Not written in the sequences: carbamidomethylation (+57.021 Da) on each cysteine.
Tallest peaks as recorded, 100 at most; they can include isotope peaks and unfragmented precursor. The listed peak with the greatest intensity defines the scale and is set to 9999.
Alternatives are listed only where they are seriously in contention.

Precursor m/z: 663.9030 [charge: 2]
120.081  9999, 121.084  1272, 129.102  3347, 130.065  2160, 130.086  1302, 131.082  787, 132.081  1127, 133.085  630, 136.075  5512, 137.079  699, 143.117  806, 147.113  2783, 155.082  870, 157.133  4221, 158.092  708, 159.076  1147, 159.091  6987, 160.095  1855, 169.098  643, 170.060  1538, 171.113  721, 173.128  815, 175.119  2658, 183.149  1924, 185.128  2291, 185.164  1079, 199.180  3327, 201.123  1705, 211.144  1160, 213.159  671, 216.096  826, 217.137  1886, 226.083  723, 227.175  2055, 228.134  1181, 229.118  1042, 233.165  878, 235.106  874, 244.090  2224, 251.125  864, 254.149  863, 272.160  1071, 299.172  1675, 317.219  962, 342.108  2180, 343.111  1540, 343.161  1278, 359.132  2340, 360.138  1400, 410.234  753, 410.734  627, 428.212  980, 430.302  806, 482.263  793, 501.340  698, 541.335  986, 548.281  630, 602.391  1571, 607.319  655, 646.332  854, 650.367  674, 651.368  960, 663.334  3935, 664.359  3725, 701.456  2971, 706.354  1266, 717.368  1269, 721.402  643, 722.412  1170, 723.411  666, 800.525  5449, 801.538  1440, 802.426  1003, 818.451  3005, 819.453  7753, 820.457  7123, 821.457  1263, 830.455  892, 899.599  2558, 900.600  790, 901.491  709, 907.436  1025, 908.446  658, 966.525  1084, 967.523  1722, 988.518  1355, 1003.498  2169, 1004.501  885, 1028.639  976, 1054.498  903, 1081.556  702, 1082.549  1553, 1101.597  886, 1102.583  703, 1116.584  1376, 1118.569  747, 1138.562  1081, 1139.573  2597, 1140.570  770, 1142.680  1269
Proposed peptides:
1. ALNEVVVTALGIK, probability 0.99
Theoretical neutral mass: 1325.7919 Da
Precursor error: -0.3 ppm
Explained intensity: 22%
Bonds covered: 10 of 12
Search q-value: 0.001
Observed mass: 1325.791 Da
Peak annotations: 129.102 is y1-H2O, 130.086 is y1-NH3, 147.113 is y1, 157.133 is a2, 185.128 is b2, 254.149 is internal VTA-H2O, 272.160 is internal VTA, 299.172 is b3, 317.219 is y3, 343.161 is internal NEV, 428.212 is b4, 430.302 is y4, 501.340 is y5, 602.391 is y6, 701.456 is y7, 800.525 is y8, 899.599 is y9, 900.600 is y9 13C, 1028.639 is y10, 1142.680 is y11

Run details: The peptides come from proteins digested with trypsin. Spectra were recorded on Q Exactive HF using HCD fragmentation.